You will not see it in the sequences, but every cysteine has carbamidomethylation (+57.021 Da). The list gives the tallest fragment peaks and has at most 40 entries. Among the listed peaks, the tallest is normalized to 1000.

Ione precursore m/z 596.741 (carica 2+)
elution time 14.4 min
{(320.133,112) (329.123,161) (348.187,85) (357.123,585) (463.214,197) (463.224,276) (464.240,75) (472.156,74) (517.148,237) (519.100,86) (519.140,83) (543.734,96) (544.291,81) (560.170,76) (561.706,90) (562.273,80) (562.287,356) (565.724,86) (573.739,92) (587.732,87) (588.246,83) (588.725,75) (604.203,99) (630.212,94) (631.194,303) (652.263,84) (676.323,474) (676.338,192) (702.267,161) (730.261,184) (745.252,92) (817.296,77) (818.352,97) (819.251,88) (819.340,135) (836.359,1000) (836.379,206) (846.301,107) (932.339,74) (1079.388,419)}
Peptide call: LY(+79.97)CNVDSNK
Posterior probability: 99%
Other possibilities: n/a
Molecular formula: C46H74N13O20PS
Monoisotopic mass: 1191.4631 Da
Explained intensity: 65%
Backbone bonds with an ion: 7 of 8
What each peak is: a2 (329.123); y3 (348.187); b2 (357.123); y4 (463.214); b3 (517.148); y5 (562.287); parent-H2O²⁺ (587.732); b4 (631.194); y6 (676.323); a5 (702.267); b5 (730.261); y7-H2O (818.352); y7-NH3 (819.340); y7 (836.359); b7 (932.339); y8 (1079.388)

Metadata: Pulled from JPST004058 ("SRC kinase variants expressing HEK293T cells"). This one is from Homo sapiens. The sample: strain: HEK293T; material: cell lysate; extract: TiO2 phosphopeptide enrichment. Digestion: trypsin.